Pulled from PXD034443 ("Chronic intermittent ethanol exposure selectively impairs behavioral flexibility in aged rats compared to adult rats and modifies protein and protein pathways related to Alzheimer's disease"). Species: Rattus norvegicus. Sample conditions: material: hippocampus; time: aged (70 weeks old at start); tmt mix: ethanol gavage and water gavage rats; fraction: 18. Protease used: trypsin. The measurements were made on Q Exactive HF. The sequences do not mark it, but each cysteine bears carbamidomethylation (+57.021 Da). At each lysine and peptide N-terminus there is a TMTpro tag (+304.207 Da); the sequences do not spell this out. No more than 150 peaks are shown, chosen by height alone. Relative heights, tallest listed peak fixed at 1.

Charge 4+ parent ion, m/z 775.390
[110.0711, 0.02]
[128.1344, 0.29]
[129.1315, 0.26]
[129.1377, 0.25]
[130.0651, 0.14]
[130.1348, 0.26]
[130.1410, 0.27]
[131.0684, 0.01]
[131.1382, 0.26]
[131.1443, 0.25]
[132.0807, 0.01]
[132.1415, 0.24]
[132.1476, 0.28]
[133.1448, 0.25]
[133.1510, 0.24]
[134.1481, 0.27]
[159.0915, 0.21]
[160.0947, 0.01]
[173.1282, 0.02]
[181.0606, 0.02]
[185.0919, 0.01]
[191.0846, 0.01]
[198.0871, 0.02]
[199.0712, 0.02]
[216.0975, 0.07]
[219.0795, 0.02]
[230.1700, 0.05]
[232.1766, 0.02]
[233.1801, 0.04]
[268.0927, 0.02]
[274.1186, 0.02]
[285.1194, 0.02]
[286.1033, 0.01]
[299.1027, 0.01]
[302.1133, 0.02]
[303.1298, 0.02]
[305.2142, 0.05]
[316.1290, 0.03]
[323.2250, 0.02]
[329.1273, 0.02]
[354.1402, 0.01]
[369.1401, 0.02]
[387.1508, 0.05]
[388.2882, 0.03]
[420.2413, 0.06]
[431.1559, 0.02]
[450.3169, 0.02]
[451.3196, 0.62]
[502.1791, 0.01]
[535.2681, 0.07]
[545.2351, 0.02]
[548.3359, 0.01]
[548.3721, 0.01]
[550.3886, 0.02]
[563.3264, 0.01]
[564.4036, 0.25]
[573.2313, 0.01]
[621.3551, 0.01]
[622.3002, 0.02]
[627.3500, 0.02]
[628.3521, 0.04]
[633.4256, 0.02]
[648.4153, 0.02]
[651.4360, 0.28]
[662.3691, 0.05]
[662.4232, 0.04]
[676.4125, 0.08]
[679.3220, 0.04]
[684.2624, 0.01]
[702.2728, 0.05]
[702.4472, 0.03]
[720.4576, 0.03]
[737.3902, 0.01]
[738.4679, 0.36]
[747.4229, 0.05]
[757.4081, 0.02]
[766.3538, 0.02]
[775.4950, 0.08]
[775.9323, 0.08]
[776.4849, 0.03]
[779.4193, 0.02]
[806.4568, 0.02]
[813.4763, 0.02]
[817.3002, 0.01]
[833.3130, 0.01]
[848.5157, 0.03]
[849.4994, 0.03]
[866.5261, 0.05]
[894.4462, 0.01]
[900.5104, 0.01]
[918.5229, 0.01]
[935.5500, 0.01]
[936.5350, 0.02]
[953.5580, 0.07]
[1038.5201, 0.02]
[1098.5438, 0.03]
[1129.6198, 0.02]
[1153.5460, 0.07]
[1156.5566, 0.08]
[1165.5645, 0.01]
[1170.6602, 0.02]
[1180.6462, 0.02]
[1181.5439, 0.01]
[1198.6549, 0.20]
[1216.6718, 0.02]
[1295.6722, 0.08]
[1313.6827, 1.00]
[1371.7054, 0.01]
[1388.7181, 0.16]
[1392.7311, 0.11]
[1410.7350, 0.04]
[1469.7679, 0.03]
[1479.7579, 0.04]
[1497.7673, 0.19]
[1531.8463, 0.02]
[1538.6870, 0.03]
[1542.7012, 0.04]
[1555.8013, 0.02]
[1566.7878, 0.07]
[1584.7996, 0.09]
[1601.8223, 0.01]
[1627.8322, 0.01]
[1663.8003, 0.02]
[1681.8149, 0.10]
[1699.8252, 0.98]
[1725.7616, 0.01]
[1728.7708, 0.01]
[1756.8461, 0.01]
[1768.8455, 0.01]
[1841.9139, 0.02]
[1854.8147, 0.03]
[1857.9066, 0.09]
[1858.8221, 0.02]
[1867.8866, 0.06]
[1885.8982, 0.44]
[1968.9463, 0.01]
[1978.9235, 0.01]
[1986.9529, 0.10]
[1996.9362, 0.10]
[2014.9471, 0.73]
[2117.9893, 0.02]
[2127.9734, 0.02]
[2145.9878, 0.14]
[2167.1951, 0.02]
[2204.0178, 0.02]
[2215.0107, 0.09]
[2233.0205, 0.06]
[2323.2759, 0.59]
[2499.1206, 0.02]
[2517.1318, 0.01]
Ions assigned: 451.3196 = y1, 564.4036 = y2, 651.4360 = y3, 738.4679 = y4, 866.5261 = y5, 953.5580 = y6, 420.2413 = b1, 535.2681 = b2, 622.3002 = b3, 679.3220 = b4, 766.3538 = b5, 1198.6549 = b6, 1313.6827 = b7, 1410.7350 = b8, 1497.7673 = b9, 1584.7996 = b10, 1699.8252 = b11, 1885.8982 = b12, 2014.9471 = b13, 2145.9878 = b14, 2233.0205 = b15, 633.4256 = y3-H2O, 720.4576 = y4-H2O, 848.5157 = y5-H2O, 849.4994 = y5-NH3, 935.5500 = y6-H2O, 936.5350 = y6-NH3, 1768.8455 = y13-NH3, 1180.6462 = b6-H2O, 1295.6722 = b7-H2O, 1392.7311 = b8-H2O, 1479.7579 = b9-H2O, 1566.7878 = b10-H2O, 1681.8149 = b11-H2O, 1867.8866 = b12-H2O, 1996.9362 = b13-H2O, 2127.9734 = b14-H2O, 2215.0107 = b15-H2O, 2517.1318 = b18-H2O, 1170.6602 = a6, 1469.7679 = a9, 1857.9066 = a12, 1986.9529 = a13, 2117.9893 = a14, 185.0919 = internal PS, 191.0846 = internal MS-CO, 198.0871 = internal SQ-H2O, 216.0975 = internal SQ, 219.0795 = internal MS, 274.1186 = internal DW-CO, 285.1194 = internal SQS-H2O, 302.1133 = internal DW, 303.1298 = internal SQS, 316.1290 = internal WE, 387.1508 = internal DPSS, 431.1559 = internal DWE, 548.3359 = internal KD, 573.2313 = internal PSSDW, 702.2728 = internal PSSDWE, 159.0915 = immonium W, 305.2142 = tag ion, 128.1344 = reporter ion, 129.1315 = reporter ion, 129.1377 = reporter ion, 130.1348 = reporter ion, 130.1410 = reporter ion, 131.1382 = reporter ion, 131.1443 = reporter ion, 132.1415 = reporter ion, 132.1476 = reporter ion, 133.1448 = reporter ion, 133.1510 = reporter ion, 134.1481 = reporter ion, 160.0947 = immonium W isotope
Best candidate: DDSGSKDPSSDWEMSQSSIK
Confidence: secure
Monoisotopic mass: 3097.5332 Da | Explained intensity: 80% | Bond coverage: 19 of 19 | Species: Rattus norvegicus